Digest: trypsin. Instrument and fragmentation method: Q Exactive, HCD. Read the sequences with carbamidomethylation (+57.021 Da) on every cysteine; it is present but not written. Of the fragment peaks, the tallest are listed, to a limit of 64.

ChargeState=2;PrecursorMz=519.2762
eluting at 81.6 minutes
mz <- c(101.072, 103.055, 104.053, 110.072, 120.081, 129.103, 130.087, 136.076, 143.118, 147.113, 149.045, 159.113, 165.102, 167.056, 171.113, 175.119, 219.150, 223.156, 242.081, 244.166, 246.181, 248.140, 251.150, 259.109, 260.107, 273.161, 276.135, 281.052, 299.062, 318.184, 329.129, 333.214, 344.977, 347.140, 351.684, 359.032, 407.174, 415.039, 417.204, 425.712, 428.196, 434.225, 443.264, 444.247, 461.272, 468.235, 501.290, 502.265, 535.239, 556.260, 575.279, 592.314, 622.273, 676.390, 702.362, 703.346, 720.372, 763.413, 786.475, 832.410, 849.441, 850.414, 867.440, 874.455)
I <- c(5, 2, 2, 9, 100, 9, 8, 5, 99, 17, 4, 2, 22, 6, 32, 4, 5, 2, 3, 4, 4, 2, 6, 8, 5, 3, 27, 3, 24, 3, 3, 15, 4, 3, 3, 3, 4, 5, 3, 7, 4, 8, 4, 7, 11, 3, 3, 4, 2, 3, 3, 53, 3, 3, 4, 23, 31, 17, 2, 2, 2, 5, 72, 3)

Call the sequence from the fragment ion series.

The precursor at m/z 519.2762, charge 2+, has a neutral mass of 1036.538 Da.

y series, read from the C-terminus, starting from water plus a proton (19.018):
y1 147.113: +128.095 = K
y2 246.181: +99.068 = V
y3 333.214: +87.033 = S
y4 461.272: +128.058 = Q
y5 592.314: +131.042 = M
y6 720.372: +128.058 = Q
y7 867.440: +147.068 = F
Spacing between the final y ion and MH+: 170.11 = a mass that would fit A + V, or G + L/I

Take a proton (1.007) as the start and read the b series from the N-terminus:
b2 171.113: +170.106 = a mass that would fit A + V, or G + L/I
b3 318.184: +147.071 = F

The steps fix {170.106}FQMQSVK, where a mass stands for residues that they leave open.

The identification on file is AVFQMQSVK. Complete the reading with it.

Gap 170.106 -> AV (170.106)
The whole peptide comes to 1036.538 Da, against 1036.538 measured.

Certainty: firm, 99%
Fragment ions: 101.07 immonium Q, 104.05 immonium M, 120.08 immonium F, 129.10 y1-H2O+, 130.09 y1-NH3+, 143.12 a2+, 147.11 y1+, 171.11 b2+, 246.18 y2+, 248.14 internal FQ-CO, 260.11 internal QM, 276.14 internal FQ, 318.18 b3+, 329.13 internal MQS-H2O, 333.21 y3+, 347.14 internal MQS, 351.68 y6-H2O++, 407.17 internal FQM, 425.71 y7-NH3++, 434.23 y7++, 443.26 y4-H2O+, 444.25 y4-NH3+, 461.27 y4+, 592.31 y5+, 702.36 y6-H2O+, 703.35 y6-NH3+, 720.37 y6+, 850.41 y7-NH3+, 867.44 y7+